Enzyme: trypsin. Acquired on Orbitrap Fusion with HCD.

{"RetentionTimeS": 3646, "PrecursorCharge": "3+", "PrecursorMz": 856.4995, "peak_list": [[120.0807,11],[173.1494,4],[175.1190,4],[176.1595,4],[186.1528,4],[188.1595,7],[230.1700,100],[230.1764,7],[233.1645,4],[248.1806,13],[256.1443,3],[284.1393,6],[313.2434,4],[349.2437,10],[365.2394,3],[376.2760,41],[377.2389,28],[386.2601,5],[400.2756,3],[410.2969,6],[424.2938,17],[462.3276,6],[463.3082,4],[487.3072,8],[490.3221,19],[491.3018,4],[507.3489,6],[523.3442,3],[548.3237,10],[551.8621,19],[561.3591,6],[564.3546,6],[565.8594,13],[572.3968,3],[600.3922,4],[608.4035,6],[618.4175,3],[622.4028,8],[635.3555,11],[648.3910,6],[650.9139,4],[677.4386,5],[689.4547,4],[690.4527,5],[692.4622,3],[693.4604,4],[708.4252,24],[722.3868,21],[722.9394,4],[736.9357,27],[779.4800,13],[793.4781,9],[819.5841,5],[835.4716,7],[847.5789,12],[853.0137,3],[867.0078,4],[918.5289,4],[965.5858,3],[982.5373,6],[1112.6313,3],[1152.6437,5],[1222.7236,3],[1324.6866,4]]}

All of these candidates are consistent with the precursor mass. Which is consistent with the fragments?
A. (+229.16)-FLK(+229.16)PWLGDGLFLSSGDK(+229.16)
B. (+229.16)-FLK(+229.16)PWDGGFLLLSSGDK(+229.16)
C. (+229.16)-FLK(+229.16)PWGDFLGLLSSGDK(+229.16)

Choice A, (+229.16)-FLK(+229.16)PWLGDGLFLSSGDK(+229.16).

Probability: 99%
Peak identities: 120.0807 [immonium F] | 230.1700 [whole tag] | 256.1443 [internal PW-CO] | 284.1393 [internal PW] | 349.2437 [a1+] | 376.2760 [y1+] | 377.2389 [b1+] | 424.2938 [b3++] | 462.3276 [a2+] | 490.3221 [b2+] | 491.3018 [y2+] | 548.3237 [y3+] | 565.8594 [b5++] | 622.4028 [b6++] | 635.3555 [y4+] | 650.9139 [b7++] | 708.4252 [b8++] | 722.3868 [y5+] | 736.9357 [b9++] | 793.4781 [b10++] | 819.5841 [a3+] | 835.4716 [y6+] | 847.5789 [b3+] | 867.0078 [b11++] | 982.5373 [y7+] | 1152.6437 [y9+] | 1324.6866 [y11+]